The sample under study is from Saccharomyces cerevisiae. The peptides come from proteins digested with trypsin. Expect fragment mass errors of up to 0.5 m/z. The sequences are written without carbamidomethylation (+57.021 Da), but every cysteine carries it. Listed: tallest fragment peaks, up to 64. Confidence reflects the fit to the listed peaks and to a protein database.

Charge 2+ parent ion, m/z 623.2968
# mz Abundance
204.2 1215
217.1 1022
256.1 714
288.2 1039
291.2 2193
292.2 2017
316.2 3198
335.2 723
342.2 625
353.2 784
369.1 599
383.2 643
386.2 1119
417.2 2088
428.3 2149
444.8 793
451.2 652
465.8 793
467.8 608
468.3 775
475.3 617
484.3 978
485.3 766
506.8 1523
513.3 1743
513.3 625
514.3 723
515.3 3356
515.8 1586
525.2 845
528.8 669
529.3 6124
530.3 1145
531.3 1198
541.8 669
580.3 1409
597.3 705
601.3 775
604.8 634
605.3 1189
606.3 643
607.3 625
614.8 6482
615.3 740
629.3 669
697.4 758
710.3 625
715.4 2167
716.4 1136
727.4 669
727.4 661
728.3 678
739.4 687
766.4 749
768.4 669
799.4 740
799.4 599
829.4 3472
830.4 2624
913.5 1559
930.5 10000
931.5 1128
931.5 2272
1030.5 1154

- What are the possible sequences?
  SEVTNWTHSGK
Chance of being right: 0.99

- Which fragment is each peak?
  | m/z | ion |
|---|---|
| 204.2 | y2 |
| 291.2 | y3 |
| 428.3 | y4 |
| 529.3 | y5 |
| 715.4 | y6 |
| 829.4 | y7 |
| 930.5 | y8 |
| 465.8 | y8++ |
| 515.3 | y9++ |
| 217.1 | b2 |
| 316.2 | b3 |
| 417.2 | b4 |
| 531.3 | b5 |
| 697.4 | y6-H2O |
| 913.5 | y8-NH3 |
| 513.3 | b5-H2O |
| 288.2 | a3 |
| 530.3 | y5 isotope |
| 716.4 | y6 isotope |
| 931.5 | y8 isotope |

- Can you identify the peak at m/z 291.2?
  You are looking at y3 at m/z 291.2, which corresponds to the last 3 residues (SGK), charge 1+.